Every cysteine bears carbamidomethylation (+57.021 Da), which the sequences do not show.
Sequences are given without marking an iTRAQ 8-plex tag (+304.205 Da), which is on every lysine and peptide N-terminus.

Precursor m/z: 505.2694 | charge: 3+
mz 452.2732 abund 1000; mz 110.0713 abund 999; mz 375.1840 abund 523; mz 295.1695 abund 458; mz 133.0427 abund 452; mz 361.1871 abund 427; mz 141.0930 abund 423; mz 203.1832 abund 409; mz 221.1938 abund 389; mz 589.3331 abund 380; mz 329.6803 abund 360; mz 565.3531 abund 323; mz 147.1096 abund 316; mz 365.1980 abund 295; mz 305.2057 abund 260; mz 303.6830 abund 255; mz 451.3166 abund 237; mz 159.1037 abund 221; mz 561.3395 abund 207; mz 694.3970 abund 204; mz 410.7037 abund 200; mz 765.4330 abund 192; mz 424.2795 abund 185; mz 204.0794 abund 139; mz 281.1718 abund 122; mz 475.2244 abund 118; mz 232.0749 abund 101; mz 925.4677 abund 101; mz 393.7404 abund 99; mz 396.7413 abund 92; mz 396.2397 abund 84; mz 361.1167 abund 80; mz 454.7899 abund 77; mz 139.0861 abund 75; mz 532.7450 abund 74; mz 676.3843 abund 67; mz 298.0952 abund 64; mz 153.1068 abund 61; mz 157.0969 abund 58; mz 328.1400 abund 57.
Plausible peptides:
#1 FHCAENK [confident]
Mods: only the fixed ones; Calculated mass: 1512.7969 Da; Mass error: -6.9 ppm; Backbone bonds with an ion: 6 of 6; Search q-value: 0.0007; Observed mass: 1512.786 Da
Ions assigned: imm(H) (110.07), imm(C(cam)) (133.04), int. CA-28 (204.08), int. CA (232.07), b2(2+) (295.17), int. HC (298.10), int. CAE (361.12), b3(2+) (375.18), b4(2+) (410.70), a1 (424.28), y1 (451.32), b1 (452.27), b5(2+) (475.22), a2 (561.34), y2 (565.35), b2 (589.33), y3-18 (676.38), y3 (694.40), y4 (765.43), y5 (925.47)

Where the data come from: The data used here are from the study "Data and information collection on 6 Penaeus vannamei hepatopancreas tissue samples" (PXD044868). Source organism: Penaeus vannamei. The sample: material: hepatopancreas; treatment: white spot syndrome virus infection; time: 12 h post infection. Protease used: trypsin. For these measurements the instrument was Q Exactive HF.